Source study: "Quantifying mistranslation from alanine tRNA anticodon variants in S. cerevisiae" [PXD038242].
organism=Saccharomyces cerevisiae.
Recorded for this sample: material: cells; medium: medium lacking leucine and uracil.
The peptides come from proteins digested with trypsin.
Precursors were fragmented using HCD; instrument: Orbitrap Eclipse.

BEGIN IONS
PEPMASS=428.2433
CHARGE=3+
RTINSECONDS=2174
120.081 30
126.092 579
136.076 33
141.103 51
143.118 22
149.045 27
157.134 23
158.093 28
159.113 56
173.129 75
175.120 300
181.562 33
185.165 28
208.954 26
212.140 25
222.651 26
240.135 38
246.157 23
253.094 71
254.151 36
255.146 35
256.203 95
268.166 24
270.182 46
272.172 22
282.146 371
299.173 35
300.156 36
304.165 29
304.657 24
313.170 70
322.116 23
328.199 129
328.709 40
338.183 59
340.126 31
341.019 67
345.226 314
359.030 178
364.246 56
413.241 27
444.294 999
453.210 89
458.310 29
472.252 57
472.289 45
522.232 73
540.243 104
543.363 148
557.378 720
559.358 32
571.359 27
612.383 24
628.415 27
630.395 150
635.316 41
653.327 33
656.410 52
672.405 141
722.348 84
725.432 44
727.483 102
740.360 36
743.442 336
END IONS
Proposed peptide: SLHDSLSVVK(+42.01)R
Confidence in the match: 99%
Modified residues: acetylation on K10; Monoisotopic mass: 1281.7041 Da; Precursor mass error: +3.1 ppm; Intensity explained: 53%; Bond coverage: 8 of 10; Taxon: Saccharomyces cerevisiae; Stretches of unproven order: S1-H3
Identified fragments:
m/z 126.092: imm K(ac)-NH3
m/z 143.118: imm K(ac)
m/z 158.093: y1-NH3
m/z 173.129: a2
m/z 175.120: y1
m/z 222.651: y3++
m/z 253.094: int. HD
m/z 270.182: int. VK(+42.01)
m/z 322.116: int. HDS-H2O
m/z 328.199: y2-NH3
m/z 338.183: b3
m/z 340.126: int. HDS
m/z 345.226: y2
m/z 444.294: y3
m/z 453.210: b4
m/z 522.232: b5-H2O
m/z 540.243: b5
m/z 543.363: y4
m/z 612.383: y5-H2O
m/z 630.395: y5
m/z 635.316: b6-H2O
m/z 653.327: b6
m/z 722.348: b7-H2O
m/z 740.360: b7